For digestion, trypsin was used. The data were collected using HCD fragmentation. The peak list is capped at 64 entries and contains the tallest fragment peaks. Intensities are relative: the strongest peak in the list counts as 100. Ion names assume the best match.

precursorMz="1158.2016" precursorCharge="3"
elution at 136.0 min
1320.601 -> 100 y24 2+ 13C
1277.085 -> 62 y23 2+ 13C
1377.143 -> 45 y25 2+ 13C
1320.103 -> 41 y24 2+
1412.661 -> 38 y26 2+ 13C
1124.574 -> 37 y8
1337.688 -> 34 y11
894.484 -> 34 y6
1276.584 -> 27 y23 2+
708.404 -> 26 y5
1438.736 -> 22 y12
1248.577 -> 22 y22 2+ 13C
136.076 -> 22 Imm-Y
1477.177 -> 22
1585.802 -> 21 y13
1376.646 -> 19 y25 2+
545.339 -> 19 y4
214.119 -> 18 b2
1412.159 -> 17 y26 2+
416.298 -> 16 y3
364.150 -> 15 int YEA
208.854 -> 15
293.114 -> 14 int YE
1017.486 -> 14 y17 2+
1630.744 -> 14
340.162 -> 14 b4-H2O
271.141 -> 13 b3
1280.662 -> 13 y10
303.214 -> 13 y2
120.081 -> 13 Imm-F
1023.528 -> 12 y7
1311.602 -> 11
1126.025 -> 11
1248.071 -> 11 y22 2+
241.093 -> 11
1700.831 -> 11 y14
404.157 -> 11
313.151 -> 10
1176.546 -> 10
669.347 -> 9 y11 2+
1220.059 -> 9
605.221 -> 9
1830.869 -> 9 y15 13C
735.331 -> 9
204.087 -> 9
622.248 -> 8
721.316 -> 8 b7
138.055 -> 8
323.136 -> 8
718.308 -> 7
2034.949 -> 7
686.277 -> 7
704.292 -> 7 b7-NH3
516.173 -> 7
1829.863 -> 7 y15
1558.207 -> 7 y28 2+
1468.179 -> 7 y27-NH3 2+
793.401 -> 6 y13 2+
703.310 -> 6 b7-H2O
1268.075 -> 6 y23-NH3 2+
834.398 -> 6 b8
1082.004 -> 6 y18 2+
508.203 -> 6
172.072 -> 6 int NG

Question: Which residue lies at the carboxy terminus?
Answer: Lysine [K].

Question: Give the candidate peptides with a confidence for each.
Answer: VNGSYEALSGGSTSEGFEDFTGGVTEWYELRK
Certainty: 99%

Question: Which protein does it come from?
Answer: Calpain-1 catalytic subunit (CAPN1, P07384), residues 198 to 229.